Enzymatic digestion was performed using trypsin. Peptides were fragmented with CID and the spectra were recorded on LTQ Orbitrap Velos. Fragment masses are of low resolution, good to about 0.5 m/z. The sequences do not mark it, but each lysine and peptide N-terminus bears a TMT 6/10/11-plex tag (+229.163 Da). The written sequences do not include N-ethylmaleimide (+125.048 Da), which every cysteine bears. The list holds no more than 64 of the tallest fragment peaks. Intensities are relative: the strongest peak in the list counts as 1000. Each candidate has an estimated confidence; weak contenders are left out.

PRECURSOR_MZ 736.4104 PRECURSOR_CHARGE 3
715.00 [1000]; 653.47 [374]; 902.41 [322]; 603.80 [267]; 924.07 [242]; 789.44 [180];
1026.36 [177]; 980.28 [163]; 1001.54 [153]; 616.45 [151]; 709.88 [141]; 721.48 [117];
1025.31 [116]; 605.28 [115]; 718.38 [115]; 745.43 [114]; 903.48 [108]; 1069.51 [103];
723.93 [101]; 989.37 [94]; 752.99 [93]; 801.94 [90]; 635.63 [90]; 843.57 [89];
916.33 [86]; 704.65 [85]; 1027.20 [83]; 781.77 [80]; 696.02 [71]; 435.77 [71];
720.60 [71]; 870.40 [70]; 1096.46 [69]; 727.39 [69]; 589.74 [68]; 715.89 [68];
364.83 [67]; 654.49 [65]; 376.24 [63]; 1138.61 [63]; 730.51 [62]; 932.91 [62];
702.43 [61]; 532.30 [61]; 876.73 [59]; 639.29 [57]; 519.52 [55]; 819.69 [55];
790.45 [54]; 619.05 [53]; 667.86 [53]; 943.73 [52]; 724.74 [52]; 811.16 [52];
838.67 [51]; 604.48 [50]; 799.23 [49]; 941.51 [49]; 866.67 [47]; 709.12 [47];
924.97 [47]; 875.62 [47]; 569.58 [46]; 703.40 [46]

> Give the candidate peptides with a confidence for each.
1) ADLQAAAAQHVLALTGAGSGR: very strong

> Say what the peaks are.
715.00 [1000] [?]; 653.47 [374] [b11++]; 902.41 [322] [y10+]; 603.80 [267] [b10++]; 924.07 [242] [?]; 789.44 [180] [y9+];
1026.36 [177] [?]; 980.28 [163] [?]; 1001.54 [153] [y11+]; 616.45 [151] [?]; 709.88 [141] [b12++]; 721.48 [117] [?];
1025.31 [116] [?]; 605.28 [115] [y7+]; 718.38 [115] [y8+]; 745.43 [114] [b13++]; 903.48 [108] [y10+ iso1]; 1069.51 [103] [b9+];
723.93 [101] [?]; 989.37 [94] [?]; 752.99 [93] [?]; 801.94 [90] [b14++]; 635.63 [90] [?]; 843.57 [89] [b15-H2O++];
916.33 [86] [b17++]; 704.65 [85] [?]; 1027.20 [83] [?]; 781.77 [80] [?]; 696.02 [71] [?]; 435.77 [71] [?];
720.60 [71] [?]; 870.40 [70] [b7+]; 1096.46 [69] [?]; 727.39 [69] [?]; 589.74 [68] [?]; 715.89 [68] [?];
364.83 [67] [?]; 654.49 [65] [?]; 376.24 [63] [y4+]; 1138.61 [63] [y12+]; 730.51 [62] [?]; 932.91 [62] [?];
702.43 [61] [?]; 532.30 [61] [?]; 876.73 [59] [?]; 639.29 [57] [?]; 519.52 [55] [?]; 819.69 [55] [?];
790.45 [54] [y9+ iso1]; 619.05 [53] [?]; 667.86 [53] [?]; 943.73 [52] [?]; 724.74 [52] [?]; 811.16 [52] [?];
838.67 [51] [?]; 604.48 [50] [?]; 799.23 [49] [?]; 941.51 [49] [b8+]; 866.67 [47] [?]; 709.12 [47] [?];
924.97 [47] [?]; 875.62 [47] [?]; 569.58 [46] [?]; 703.40 [46] [?]

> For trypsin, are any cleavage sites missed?
None present.

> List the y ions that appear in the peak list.
y4, y7, y8, y9, y10, y11 and y12.

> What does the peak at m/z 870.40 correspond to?
Ion: b7+. m/z: 870.40. Corresponds to the first 7 residues (ADLQAAA), charge 1+.